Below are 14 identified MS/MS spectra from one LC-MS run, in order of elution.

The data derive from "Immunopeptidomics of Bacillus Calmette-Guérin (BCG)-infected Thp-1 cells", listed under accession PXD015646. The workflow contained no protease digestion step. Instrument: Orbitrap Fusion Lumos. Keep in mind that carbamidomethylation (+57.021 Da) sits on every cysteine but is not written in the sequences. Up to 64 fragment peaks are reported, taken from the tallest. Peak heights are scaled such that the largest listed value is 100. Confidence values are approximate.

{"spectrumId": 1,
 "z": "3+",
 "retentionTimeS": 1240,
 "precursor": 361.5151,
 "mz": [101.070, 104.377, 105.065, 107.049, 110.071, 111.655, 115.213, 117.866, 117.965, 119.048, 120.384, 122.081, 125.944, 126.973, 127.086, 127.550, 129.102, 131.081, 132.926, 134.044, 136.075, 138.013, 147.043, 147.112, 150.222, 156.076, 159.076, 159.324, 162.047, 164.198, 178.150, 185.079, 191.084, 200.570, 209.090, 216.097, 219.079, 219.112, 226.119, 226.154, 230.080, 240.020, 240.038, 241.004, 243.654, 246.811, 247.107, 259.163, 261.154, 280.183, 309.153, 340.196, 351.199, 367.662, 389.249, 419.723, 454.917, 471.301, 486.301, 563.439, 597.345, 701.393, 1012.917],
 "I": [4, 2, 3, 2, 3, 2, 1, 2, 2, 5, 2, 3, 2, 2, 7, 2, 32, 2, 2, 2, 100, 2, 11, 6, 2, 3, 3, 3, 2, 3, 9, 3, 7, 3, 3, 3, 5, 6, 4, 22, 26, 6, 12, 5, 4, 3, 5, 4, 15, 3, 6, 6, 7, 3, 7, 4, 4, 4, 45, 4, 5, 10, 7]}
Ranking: {"YM(ox)ASQPKNK": "99%"}
Calculated mass: 1081.5226 Da
Observed mass: 1081.523 Da
Order not fixed by the main ion series: Y1-A3, S4-Q5
Labelled peaks:
101.070 → Q immonium
129.102 → y1-18
131.081 → y2^2
136.075 → Y immonium
147.112 → y1
159.076 → internal-AS
191.084 → internal-M(ox)A-28
216.097 → internal-SQ
219.079 → internal-M(ox)A
226.119 → internal-QP
226.154 → internal-PK
243.654 → y4^2
247.107 → b2-64
261.154 → y2
340.196 → internal-PKN
351.199 → y6^2
389.249 → y3
486.301 → y4
701.393 → y6

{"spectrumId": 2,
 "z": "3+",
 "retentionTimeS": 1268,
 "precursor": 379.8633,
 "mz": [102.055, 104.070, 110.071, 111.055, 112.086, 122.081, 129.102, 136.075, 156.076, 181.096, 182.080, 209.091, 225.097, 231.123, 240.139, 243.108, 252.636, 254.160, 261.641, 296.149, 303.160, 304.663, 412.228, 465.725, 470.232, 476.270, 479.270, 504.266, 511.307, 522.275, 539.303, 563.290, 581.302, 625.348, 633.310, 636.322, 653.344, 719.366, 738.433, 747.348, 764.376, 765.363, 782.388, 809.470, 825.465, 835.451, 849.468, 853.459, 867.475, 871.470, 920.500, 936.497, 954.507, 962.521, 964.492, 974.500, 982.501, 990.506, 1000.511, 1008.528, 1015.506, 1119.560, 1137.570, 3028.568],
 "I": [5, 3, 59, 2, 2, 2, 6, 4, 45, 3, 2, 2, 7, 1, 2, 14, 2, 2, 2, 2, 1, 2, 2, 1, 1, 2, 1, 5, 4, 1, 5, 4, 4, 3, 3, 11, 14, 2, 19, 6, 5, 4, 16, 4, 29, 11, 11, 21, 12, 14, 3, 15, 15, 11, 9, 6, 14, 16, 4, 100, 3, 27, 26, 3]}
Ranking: {"EPRRENISH": "99%"}
Calculated mass: 1136.5687 Da
Observed mass: 1136.568 Da
Order not fixed by the main ion series: P2-R4
Labelled peaks:
102.055 → a1
110.071 → H immonium
112.086 → R-17 immonium
156.076 → y1
209.091 → b2-18
225.097 → y2-18
243.108 → y2
254.160 → internal-PR
261.641 → b4-17^2
470.232 → y4
511.307 → a4
522.275 → b4-17
539.303 → b4
653.344 → internal-PRREN
764.376 → b6-18
765.363 → b6-17
782.388 → b6
954.507 → a8
964.492 → b8-18
982.501 → b8
1008.528 → y8
1137.570 → prec

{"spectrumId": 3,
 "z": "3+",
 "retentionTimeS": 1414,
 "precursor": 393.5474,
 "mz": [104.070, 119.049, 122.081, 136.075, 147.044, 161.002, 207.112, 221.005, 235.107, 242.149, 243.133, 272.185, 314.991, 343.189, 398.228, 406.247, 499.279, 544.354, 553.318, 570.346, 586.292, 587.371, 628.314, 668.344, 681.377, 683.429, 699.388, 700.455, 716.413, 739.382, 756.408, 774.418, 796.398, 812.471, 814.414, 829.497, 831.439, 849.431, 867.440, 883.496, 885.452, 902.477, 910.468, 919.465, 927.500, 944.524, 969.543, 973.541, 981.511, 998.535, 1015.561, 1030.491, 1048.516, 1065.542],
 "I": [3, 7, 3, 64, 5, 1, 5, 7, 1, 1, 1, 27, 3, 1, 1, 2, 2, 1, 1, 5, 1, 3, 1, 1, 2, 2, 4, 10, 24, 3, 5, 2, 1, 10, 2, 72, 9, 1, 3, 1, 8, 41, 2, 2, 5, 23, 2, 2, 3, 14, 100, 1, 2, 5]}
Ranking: {"YADERRKQL": "99%"}
Calculated mass: 1177.6204 Da
Observed mass: 1177.620 Da
Order not fixed by the main ion series: R6-K7, Q8-L9
Labelled peaks:
136.075 → Y immonium
207.112 → a2
235.107 → b2
242.149 → y2-18
243.133 → y2-17
406.247 → y6-18^2
499.279 → y8-18^2
544.354 → y4
570.346 → internal-ERRK
683.429 → y5-17
700.455 → y5
812.471 → y6-17
829.497 → y6
919.465 → b7
927.500 → y7-17
944.524 → y7
998.535 → y8-17
1015.561 → y8

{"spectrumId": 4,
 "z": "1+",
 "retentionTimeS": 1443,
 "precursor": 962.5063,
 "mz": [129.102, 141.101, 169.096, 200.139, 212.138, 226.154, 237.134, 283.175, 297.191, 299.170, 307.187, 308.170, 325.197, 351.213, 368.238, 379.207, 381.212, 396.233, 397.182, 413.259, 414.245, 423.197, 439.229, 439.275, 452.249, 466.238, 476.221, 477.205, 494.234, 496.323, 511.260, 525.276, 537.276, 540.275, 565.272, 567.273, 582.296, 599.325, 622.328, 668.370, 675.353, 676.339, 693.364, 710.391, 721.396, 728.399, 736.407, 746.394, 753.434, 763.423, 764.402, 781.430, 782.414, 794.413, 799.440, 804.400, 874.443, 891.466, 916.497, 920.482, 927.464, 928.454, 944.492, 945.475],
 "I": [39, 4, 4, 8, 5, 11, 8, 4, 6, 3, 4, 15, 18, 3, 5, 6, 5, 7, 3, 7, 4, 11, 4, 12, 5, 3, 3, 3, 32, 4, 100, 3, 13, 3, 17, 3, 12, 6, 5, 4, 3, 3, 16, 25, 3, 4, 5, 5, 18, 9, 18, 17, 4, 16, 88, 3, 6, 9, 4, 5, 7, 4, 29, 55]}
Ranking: {"APRADAKAY": "99%"}
Calculated mass: 961.4981 Da
Observed mass: 961.499 Da
Order not fixed by the main ion series: none
Labelled peaks:
141.101 → a2
169.096 → b2
200.139 → internal-AK
325.197 → b3
368.238 → a4
379.207 → b4-17
381.212 → y3
396.233 → b4
452.249 → y4
494.234 → b5-17
511.260 → b5
565.272 → b6-17
567.273 → y5
582.296 → b6
693.364 → b7-17
710.391 → b7
753.434 → a8
763.423 → b8-18
764.402 → b8-17
781.430 → b8
794.413 → y7
874.443 → y8-17
891.466 → y8
944.492 → prec-18
945.475 → prec-17

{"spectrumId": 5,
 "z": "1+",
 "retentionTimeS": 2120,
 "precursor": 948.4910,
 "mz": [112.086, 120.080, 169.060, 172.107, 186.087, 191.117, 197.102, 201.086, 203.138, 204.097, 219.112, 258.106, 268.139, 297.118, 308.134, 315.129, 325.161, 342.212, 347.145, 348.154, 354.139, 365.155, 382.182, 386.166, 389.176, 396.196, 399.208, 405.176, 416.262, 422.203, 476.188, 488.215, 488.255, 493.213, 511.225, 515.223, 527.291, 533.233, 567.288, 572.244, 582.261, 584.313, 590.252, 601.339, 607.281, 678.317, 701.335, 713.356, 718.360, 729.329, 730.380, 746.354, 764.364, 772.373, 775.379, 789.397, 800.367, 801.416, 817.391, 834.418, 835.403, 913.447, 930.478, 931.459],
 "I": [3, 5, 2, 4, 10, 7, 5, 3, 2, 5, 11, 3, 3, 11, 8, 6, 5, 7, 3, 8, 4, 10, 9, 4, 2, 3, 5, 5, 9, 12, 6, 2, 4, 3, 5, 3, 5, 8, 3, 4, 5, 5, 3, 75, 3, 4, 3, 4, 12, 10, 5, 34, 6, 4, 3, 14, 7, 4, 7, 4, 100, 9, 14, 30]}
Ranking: {"FAEGQGRAL": "99%"}
Calculated mass: 947.4825 Da
Observed mass: 947.484 Da
Order not fixed by the main ion series: none
Labelled peaks:
112.086 → R-17 immonium
120.080 → F immonium
186.087 → internal-GQ
191.117 → a2
201.086 → internal-AE
203.138 → y2
219.112 → b2
258.106 → internal-AEG
297.118 → internal-EGQ-18
315.129 → internal-EGQ
348.154 → b3
386.166 → internal-AEGQ
399.208 → internal-GQGR
405.176 → b4
416.262 → y4
515.223 → b5-18
527.291 → y5-17
533.233 → b5
572.244 → b6-18
584.313 → y6-17
590.252 → b6
601.339 → y6
713.356 → y7-17
718.360 → a7
729.329 → b7-17
730.380 → y7
746.354 → b7
789.397 → a8
800.367 → b8-17
801.416 → y8
817.391 → b8
930.478 → prec-18
931.459 → prec-17

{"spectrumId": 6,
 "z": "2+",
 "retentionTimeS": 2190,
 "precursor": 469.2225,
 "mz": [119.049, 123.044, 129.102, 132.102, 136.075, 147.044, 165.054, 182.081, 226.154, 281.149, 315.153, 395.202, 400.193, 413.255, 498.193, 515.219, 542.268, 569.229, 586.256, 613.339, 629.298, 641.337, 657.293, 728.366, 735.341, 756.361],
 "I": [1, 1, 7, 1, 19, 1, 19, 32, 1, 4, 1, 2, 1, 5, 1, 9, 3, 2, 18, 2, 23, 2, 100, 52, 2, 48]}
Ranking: {"DARGDAAVY": "99%"}
Calculated mass: 936.4301 Da
Observed mass: 936.430 Da
Order not fixed by the main ion series: D1-G4
Labelled peaks:
136.075 → Y immonium
182.081 → y1
281.149 → y2
400.193 → b4
498.193 → b5-17
515.219 → b5
569.229 → b6-17
586.256 → b6
629.298 → a7
657.293 → b7
728.366 → a8
756.361 → b8

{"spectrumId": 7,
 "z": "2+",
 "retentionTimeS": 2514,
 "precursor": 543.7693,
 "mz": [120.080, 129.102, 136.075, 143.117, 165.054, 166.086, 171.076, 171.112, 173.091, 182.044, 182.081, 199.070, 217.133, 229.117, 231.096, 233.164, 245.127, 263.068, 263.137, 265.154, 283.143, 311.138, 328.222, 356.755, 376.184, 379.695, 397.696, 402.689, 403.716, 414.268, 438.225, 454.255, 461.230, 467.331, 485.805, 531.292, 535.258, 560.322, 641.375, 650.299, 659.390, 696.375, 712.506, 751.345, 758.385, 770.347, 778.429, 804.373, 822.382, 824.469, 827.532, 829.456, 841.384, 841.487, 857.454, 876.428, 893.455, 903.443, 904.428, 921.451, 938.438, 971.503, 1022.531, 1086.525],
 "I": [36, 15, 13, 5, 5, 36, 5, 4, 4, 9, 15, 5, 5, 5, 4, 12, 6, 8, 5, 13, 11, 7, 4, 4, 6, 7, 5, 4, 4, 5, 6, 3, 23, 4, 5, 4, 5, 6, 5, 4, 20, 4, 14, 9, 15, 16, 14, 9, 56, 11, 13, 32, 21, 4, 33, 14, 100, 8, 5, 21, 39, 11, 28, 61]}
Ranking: {"DM(ox)KKMTAVF": "99%"}
Calculated mass: 1085.5249 Da
Observed mass: 1085.524 Da
Order not fixed by the main ion series: K4-M5
Labelled peaks:
120.080 → F immonium
166.086 → y1
199.070 → b2-64
263.068 → b2
265.154 → y2
402.689 → b7-18^2
461.230 → b8^2
535.258 → prec-17^2
650.299 → b5
696.375 → y6
751.345 → b6
758.385 → b7-64
804.373 → b7-18
822.382 → b7
824.469 → y7
857.454 → b8-64
893.455 → a8
903.443 → b8-18
904.428 → b8-17
921.451 → b8
971.503 → y8
1086.525 → prec

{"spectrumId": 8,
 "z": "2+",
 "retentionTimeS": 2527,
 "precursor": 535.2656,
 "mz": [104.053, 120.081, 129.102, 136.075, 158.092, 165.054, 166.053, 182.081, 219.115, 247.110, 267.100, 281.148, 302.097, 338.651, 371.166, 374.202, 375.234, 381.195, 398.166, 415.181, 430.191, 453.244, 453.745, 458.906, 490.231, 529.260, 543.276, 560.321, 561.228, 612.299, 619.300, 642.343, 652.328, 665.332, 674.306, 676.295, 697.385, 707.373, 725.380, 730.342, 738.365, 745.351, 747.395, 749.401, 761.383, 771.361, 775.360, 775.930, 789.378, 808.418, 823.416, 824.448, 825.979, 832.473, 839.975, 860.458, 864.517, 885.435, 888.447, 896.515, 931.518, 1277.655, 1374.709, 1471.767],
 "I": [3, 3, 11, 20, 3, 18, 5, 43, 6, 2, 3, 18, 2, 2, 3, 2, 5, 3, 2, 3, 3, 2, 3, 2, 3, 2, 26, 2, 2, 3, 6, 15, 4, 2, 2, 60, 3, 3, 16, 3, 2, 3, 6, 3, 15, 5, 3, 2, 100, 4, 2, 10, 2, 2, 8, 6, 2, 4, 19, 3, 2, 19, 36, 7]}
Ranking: {"M(ox)VKDGEIVY": "99%"}
Calculated mass: 1068.5161 Da
Observed mass: 1068.517 Da
Order not fixed by the main ion series: M1-V2, K3-D4, G5-E6
Labelled peaks:
104.053 → M immonium
136.075 → Y immonium
182.081 → y1
219.115 → a2
247.110 → b2
281.148 → y2
302.097 → internal-DGE
338.651 → b6^2
415.181 → internal-DGEI
430.191 → internal-KDGE
490.231 → b4
612.299 → b6-64
676.295 → b6
725.380 → b7-64
761.383 → a7
771.361 → b7-18
789.378 → b7
823.416 → y7
824.448 → b8-64
888.447 → b8

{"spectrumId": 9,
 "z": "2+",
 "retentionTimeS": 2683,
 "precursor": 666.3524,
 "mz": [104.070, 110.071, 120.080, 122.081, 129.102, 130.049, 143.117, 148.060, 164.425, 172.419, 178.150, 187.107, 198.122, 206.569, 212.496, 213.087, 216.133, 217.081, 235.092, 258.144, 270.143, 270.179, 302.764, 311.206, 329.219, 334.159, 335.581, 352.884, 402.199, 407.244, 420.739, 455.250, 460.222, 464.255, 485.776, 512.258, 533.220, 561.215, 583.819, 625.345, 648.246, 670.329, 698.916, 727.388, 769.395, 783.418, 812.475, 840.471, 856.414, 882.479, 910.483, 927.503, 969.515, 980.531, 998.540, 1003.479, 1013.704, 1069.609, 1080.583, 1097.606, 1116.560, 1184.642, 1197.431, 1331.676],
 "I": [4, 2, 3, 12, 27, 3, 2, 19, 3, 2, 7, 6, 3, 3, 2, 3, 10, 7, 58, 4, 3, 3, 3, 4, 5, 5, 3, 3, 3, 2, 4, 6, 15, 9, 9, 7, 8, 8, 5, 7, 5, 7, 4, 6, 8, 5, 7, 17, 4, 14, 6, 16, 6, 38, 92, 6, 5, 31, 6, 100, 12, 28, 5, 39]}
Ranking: {"SKLFNHLSAVSE": "99%"}
Calculated mass: 1330.6881 Da
Observed mass: 1330.690 Da
Order not fixed by the main ion series: S1-K2, N5-H6
Labelled peaks:
110.071 → H immonium
120.080 → F immonium
130.049 → y1-18
148.060 → y1
187.107 → internal-VS
198.122 → b2-18
216.133 → b2
217.081 → y2-18
235.092 → y2
258.144 → internal-SAV
311.206 → b3-18
329.219 → b3
334.159 → y3
420.739 → b7^2
455.250 → b8-18^2
464.255 → b8^2
512.258 → internal-LFNH
583.819 → b11-18^2
727.388 → b6
812.475 → a7
840.471 → b7
856.414 → y8
910.483 → b8-17
927.503 → b8
980.531 → b9-18
998.540 → b9
1003.479 → y9
1069.609 → a10
1080.583 → b10-17
1097.606 → b10
1116.560 → y10
1184.642 → b11

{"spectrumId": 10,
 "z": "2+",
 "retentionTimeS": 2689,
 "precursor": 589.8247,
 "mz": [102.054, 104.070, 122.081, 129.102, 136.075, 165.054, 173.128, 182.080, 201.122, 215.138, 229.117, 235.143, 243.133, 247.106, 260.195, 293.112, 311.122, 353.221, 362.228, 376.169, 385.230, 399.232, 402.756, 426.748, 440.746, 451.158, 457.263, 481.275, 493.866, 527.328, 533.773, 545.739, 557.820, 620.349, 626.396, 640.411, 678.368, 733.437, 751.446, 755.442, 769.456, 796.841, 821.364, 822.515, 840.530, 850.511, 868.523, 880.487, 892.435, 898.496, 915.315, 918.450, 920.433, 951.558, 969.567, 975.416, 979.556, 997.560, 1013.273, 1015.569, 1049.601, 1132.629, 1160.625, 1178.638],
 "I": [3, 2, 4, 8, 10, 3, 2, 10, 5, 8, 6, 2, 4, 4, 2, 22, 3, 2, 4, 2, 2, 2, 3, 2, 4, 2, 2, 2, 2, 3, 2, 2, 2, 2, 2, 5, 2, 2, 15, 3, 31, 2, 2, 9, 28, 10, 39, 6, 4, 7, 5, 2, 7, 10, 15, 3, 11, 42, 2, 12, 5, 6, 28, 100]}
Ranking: {"ELRKLEVEY": "99%"}
Calculated mass: 1177.6343 Da
Observed mass: 1177.635 Da
Order not fixed by the main ion series: none
Labelled peaks:
102.054 → a1
136.075 → Y immonium
182.080 → y1
201.122 → internal-EV-28
215.138 → a2
229.117 → internal-EV
243.133 → b2
293.112 → y2-18
311.122 → y2
385.230 → b6^2
399.232 → b3
527.328 → b4
640.411 → b5
751.446 → b6-18
769.456 → b6
840.530 → a7
850.511 → b7-18
868.523 → b7
969.567 → a8
979.556 → b8-18
997.560 → b8
1049.601 → y8
1178.638 → prec

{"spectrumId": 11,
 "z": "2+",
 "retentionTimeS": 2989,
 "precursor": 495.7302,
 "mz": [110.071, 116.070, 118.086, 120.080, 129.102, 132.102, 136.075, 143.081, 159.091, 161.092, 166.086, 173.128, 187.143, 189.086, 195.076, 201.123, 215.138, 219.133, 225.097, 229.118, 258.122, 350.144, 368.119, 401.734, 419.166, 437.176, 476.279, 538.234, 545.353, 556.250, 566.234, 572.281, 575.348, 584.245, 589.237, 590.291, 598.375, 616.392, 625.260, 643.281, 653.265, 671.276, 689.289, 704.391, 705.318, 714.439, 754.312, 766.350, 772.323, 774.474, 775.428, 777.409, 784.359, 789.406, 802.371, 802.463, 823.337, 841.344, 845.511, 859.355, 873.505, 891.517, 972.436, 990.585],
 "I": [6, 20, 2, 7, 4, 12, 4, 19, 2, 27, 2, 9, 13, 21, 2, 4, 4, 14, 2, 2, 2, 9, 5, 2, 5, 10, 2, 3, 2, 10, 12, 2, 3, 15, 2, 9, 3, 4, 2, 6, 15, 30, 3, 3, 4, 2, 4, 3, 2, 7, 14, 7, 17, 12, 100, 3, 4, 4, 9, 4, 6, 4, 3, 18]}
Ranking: {"STPDHSFSL": "99%"}
Calculated mass: 989.4454 Da
Observed mass: 989.446 Da
Order not fixed by the main ion series: S1-T2, H5-S6
Labelled peaks:
110.071 → H immonium
120.080 → F immonium
132.102 → y1
161.092 → a2
189.086 → b2
201.123 → y2-18
219.133 → y2
225.097 → internal-HS
350.144 → internal-PDH
437.176 → internal-PDHS
572.281 → y5-18
584.245 → internal-PDHSF
590.291 → y5
625.260 → b6
671.276 → internal-PDHSFS
705.318 → y6
754.312 → b7-18
772.323 → b7
784.359 → y7-18
802.371 → y7
841.344 → b8-18
859.355 → b8

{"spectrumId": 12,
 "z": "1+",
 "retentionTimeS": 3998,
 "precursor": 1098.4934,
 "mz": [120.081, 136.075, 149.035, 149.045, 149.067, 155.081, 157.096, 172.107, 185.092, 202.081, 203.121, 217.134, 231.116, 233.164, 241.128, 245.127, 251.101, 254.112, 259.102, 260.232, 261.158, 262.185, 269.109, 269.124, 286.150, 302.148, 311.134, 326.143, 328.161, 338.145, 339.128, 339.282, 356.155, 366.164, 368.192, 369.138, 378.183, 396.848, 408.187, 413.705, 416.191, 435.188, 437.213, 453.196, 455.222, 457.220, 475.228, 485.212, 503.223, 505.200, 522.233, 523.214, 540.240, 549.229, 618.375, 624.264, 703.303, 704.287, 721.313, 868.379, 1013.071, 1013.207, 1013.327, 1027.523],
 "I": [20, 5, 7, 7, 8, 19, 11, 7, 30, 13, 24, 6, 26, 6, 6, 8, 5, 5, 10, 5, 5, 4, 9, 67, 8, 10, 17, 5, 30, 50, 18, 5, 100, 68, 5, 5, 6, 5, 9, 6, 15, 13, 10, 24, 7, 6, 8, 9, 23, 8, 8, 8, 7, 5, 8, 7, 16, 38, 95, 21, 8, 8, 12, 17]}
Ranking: {"VMFPGNSPSY": "99%"}
Calculated mass: 1097.4852 Da
Observed mass: 1097.486 Da
Order not fixed by the main ion series: V1-M2, G5-N6, S9-Y10
Labelled peaks:
120.081 → F immonium
136.075 → Y immonium
203.121 → a2
231.116 → b2
251.101 → y2-18
259.102 → internal-GNS
269.109 → y2
269.124 → internal-PGN
302.148 → internal-FPG
356.155 → internal-PGNS
366.164 → y3
378.183 → b3
416.191 → internal-FPGN
435.188 → y4-18
453.196 → y4
540.240 → internal-PGNSPS
549.229 → y5-18
624.264 → y6
703.303 → y7-18
704.287 → y7-17
721.313 → y7
868.379 → y8

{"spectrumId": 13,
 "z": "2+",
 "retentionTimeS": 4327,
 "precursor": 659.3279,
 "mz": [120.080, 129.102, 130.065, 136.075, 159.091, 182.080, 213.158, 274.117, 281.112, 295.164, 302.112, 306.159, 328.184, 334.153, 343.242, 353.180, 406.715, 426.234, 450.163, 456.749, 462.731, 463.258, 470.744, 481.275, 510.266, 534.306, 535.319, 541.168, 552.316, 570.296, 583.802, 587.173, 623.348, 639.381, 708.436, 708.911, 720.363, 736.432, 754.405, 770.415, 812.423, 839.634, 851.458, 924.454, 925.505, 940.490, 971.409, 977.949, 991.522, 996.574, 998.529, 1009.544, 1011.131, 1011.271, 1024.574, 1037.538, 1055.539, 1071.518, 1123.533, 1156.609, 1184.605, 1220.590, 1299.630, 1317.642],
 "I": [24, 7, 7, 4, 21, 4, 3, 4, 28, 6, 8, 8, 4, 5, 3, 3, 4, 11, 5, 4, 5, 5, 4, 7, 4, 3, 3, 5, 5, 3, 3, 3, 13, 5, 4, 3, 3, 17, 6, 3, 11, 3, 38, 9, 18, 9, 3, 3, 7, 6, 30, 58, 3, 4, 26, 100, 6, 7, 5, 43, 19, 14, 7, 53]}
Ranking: {"PPSAKAAIDWFD": "99%"}
Calculated mass: 1316.6401 Da
Observed mass: 1316.641 Da
Order not fixed by the main ion series: S3-A4
Labelled peaks:
120.080 → F immonium
159.091 → W immonium
274.117 → internal-DW-28
281.112 → y2
302.112 → internal-DW
306.159 → internal-WF-28
334.153 → internal-WF
353.180 → b4
426.234 → b9^2
481.275 → b5
510.266 → b10-18^2
534.306 → b6-18
552.316 → b6
583.802 → b11-18^2
623.348 → b7
708.436 → a8
736.432 → b8
851.458 → b9
1009.544 → a10
1037.538 → b10
1123.533 → y10
1156.609 → a11
1184.605 → b11
1220.590 → y11
1317.642 → prec

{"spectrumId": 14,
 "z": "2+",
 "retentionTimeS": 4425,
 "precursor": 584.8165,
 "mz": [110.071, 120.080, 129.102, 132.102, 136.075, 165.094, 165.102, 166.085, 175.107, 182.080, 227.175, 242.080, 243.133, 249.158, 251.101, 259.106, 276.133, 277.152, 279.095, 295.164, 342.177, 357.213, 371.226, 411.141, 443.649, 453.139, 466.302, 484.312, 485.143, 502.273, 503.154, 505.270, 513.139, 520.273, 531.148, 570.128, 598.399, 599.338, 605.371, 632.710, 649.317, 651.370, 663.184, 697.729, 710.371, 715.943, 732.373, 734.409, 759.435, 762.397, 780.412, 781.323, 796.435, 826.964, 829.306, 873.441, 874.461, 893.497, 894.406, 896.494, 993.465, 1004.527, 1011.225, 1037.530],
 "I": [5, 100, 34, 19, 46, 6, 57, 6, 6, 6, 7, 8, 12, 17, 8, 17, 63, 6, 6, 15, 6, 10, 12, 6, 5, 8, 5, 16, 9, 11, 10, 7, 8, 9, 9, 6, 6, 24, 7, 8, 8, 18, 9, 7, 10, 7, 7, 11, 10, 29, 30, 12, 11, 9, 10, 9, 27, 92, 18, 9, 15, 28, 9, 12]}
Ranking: {"FQLEKIDYL": "99%"}
Calculated mass: 1167.6176 Da
Observed mass: 1167.618 Da
Order not fixed by the main ion series: F1-Q2, K5-I6
Labelled peaks:
120.080 → F immonium
132.102 → y1
136.075 → Y immonium
243.133 → internal-LE
251.101 → internal-DY-28
259.106 → b2-17
276.133 → b2
277.152 → y2-18
279.095 → internal-DY
295.164 → y2
357.213 → internal-KID
371.226 → internal-LEK
484.312 → internal-LEKI
502.273 → y8-18^2
505.270 → y4-18
520.273 → internal-KIDY
651.370 → y5
759.435 → b6
762.397 → y6-18
780.412 → y6
874.461 → b7
893.497 → y7
1004.527 → y8-17
1037.530 → b8